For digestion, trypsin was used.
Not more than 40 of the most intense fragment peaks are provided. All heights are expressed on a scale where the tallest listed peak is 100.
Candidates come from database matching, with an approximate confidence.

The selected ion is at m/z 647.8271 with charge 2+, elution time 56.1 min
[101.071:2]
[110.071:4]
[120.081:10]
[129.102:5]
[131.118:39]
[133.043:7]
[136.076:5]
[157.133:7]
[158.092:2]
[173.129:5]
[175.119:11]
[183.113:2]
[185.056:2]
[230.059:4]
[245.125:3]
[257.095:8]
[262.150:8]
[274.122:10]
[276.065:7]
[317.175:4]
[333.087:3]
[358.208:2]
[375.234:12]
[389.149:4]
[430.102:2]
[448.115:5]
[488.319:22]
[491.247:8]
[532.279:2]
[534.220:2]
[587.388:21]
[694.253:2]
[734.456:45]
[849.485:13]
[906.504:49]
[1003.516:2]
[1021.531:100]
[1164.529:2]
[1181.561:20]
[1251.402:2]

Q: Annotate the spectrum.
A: 175.12 y1 +R | 262.15 y2 +S | 375.23 y3 +L | 488.32 y4 +I | 587.39 y5 +V | 734.46 y6 +F | 849.49 y7 +D | 906.50 y8 +G | 1021.53 y9 +D | 1181.56 y10 +C(+57.02) | 274.12 b2 +LC(+57.02) | 389.15 b3 +D | 158.09 y1-NH3 | 245.13 y2-NH3 | 358.21 y3-NH3 | 1003.52 y9-H2O | 1164.53 y10-NH3 | 276.07 int C(+57.02)D | 333.09 int C(+57.02)DG | 448.12 int C(+57.02)DGD | 120.08 F immonium | 133.04 C(cam) immonium

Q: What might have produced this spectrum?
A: LC(+57.02)DGDFVILSR 99%

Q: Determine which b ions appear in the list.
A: b2 and b3.

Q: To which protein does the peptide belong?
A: Proteasome subunit beta (G4VAQ6), residues 29 to 39.

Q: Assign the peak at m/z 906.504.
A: The peak at m/z 906.504 comes from y8, that is, the last 8 residues (GDFVILSR), charge 1+.